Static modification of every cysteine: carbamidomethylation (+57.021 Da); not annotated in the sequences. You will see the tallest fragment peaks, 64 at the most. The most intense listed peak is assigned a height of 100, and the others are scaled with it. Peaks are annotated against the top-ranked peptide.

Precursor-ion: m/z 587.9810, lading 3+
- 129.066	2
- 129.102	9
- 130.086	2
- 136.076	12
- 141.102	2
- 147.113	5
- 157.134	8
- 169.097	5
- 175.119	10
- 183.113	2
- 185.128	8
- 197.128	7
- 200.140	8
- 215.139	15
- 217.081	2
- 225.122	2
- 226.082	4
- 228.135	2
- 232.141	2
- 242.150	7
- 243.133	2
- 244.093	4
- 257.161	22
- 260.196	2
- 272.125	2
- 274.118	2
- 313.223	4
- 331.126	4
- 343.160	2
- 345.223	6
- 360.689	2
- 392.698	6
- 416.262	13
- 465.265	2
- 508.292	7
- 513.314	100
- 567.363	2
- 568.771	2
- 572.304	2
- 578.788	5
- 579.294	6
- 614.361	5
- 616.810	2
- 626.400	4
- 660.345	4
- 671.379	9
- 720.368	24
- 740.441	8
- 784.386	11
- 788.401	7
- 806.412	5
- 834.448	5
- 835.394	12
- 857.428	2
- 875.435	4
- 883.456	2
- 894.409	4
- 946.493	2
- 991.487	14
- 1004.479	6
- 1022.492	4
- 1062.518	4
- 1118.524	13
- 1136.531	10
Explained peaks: {"175.119": "y(1) +R", "232.141": "y(2) +G", "345.223": "y(3) +I", "416.262": "y(4) +A", "513.314": "y(5) +P", "257.161": "y(5) 2+", "626.400": "y(6) +I", "740.441": "y(7) +N", "243.133": "b(2) +EI", "806.412": "b(7)", "1022.492": "b(9) +SE", "1136.531": "b(10) +N", "568.771": "b(10) 2+", "225.122": "b(2)-H2O", "660.345": "b(6)-H2O", "788.401": "b(7)-H2O", "875.435": "b(8)-H2O", "1004.479": "b(9)-H2O", "1118.524": "b(10)-H2O", "215.139": "a(2)", "141.102": "int. PA-CO", "157.134": "int. AI-CO", "169.097": "int. PA", "185.128": "int. AI", "200.140": "int. NI-CO", "217.081": "int. SE", "226.082": "int. EN-H2O", "228.135": "int. NI", "242.150": "int. AIG", "244.093": "int. EN", "331.126": "int. SEN"}
Suggested sequence: EIGLHQQSENIPAIGR (near certain)
Modifications: none
Molecular formula: C75H124N24O25
Calculated mass: 1760.9169 Da
Precursor mass error: +2.4 ppm
Neutral mass: 1760.921 Da
Order taken from the database: E1-I2, G3-Q7, S8-E9

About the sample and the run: Salivary glands of four mature females per species dissected, sonicated in extraction buffer, centrifuged; reduced, alkylated, 2D Clean-Up Kit, in-solution trypsin digestion; nanoLC-ESI Q Exactive Plus, positive mode. Sample conditions: material: salivary glands (mature females); extract: soluble protein, trypsin digest. Proteolysis was carried out with trypsin. Mass spectrometer used: Q Exactive Plus.